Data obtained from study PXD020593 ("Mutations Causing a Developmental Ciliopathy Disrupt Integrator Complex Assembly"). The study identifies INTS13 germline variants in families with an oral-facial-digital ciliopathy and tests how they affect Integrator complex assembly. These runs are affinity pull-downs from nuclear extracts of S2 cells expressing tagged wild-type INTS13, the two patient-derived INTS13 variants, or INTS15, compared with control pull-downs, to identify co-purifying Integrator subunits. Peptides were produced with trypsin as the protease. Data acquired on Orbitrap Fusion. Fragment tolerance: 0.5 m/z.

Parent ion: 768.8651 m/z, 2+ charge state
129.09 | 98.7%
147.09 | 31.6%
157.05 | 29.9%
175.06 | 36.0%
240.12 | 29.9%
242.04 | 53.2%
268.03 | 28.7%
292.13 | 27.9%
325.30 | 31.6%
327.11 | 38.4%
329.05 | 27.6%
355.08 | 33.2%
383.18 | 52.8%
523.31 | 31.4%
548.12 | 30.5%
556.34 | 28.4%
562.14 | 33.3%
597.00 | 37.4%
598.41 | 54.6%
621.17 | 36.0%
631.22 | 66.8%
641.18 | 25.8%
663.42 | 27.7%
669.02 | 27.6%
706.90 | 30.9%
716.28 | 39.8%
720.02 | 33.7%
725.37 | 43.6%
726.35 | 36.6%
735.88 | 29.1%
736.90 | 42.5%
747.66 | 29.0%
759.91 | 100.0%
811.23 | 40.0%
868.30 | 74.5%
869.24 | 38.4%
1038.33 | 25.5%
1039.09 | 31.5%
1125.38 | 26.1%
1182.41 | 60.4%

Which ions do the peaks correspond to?
- 175.06: y1
- 523.31: y5
- 811.23: y9
- 868.30: y10
- 1038.33: y12
- 1125.38: y13
- 1182.41: y14
- 725.37: y17 2+
- 242.04: b3
- 355.08: b4
- 556.34: b7
- 327.11: a4
- 641.18: a8
- 157.05: a2 or y1-H2O
- 759.91: precursor-H2O 2+
- 869.24: y10 isotope

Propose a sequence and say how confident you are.
SPGLGSGLGGGSSSSSSR (99%)